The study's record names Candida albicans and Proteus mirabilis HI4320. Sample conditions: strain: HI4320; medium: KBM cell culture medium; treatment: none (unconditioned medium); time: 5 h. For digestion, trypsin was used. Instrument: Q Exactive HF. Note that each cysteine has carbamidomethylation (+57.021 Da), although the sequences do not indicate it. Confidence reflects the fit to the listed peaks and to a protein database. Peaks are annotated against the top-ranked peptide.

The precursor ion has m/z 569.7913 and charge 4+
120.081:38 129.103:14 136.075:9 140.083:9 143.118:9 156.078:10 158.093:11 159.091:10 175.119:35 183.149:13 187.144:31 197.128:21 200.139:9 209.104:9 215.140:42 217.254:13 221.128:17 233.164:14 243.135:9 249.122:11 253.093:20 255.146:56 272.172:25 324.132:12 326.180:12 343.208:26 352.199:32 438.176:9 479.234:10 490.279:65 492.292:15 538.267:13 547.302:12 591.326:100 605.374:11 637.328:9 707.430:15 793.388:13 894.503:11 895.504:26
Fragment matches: immonium F 120.08 | y1-NH3 158.09 | y1 175.12 | a2 187.14 | b2-H2O 197.13 | int. HA 209.10 | b2 215.14 | int. TF-CO 221.13 | int. EI 243.14 | int. TF 249.12 | int. HN[Deamidated] 253.09 | y2-NH3 255.15 | y2 272.17 | int. HN[Deamidated]A 324.13 | y3-NH3 326.18 | y3 343.21 | b3 352.20 | int. HADN 438.18 | y4 490.28 | b5 538.27 | y5 591.33 | b6 637.33
Leading candidate: TIHN[Deamidated]AVEIQHADNQLTFAPR, probability 85%
Molecular formula: C99H154N30O32
Monoisotopic mass: 2275.1345 Da
Explained intensity: 73%
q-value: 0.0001
Protein's organism: Proteus mirabilis
Residues whose order the peaks leave open: T1-I2, N4-A5, E7-L15